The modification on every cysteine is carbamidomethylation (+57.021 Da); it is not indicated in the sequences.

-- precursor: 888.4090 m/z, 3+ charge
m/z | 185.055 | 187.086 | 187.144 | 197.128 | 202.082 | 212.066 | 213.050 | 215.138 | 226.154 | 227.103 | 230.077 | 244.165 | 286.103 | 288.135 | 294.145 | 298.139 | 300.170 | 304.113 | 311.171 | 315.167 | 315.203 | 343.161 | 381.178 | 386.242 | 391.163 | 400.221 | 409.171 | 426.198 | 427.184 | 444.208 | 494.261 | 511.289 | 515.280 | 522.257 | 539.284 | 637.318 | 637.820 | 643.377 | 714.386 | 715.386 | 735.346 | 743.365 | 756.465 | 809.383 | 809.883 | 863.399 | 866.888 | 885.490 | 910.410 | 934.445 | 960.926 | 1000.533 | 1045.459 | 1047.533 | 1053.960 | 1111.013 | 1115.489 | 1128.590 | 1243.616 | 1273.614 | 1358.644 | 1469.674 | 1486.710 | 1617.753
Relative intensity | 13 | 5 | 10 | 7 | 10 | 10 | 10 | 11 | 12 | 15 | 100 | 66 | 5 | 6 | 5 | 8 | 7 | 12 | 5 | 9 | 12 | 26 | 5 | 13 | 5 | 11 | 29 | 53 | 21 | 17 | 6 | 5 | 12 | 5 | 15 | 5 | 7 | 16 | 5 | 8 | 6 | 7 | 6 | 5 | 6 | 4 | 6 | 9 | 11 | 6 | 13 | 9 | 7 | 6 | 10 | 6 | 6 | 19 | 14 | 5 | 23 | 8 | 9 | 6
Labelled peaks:
b2 230.077
y2 244.165
b4-H2O 426.198
b3 343.161
y13 1358.644
b4-NH3 427.184
y11 1128.590
b4 444.208
y6 643.377
b5-H2O 539.284
y12 1243.616
y18 2+ 960.926
y4 386.242
y3 315.203
int TSD 304.113
y2-H2O 226.154
y5 515.280
int LT 215.138
y17 2+ 910.410
int KEAA 400.221
int LT-CO 187.144
b2-H2O 212.066
a2 202.082
b2-NH3 213.050
y19 2+ 1053.960
y14 1486.710
y9 1000.533
a3 315.167
y14-NH3 1469.674
b6 743.365
y19-NH3 2+ 1045.459
int LT-H2O 197.128
int LW 300.170
y7 756.465
y15 2+ iso1 809.883
int WT 288.135
y16 2+ 866.888
y15 1617.753
y14-NH3 2+ 735.346
y15 2+ 809.383
int TSD-H2O 286.103
Sequence: DNLTLWTSDMQDDGADEIKEAAPK [99%]
Monoisotopic mass: 2662.2068 Da
Precursor error: -0.6 ppm
Backbone bonds with an ion: 19 of 23
Observed mass: 2662.205 Da
Stretches of unproven order: D1-N2, G14-A15, D16-E17, P23-K24

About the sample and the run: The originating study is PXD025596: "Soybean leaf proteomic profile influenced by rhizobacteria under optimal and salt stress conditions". This sample is of Glycine max origin. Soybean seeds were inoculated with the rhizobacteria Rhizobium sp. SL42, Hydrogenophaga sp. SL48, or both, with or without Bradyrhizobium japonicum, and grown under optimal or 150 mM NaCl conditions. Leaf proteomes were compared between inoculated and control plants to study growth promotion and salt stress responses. Conditions of this sample: material: leaf; setting: growth chamber, vermiculite; time: 28 days after planting. Cleaved with trypsin. Acquired on Q Exactive HF.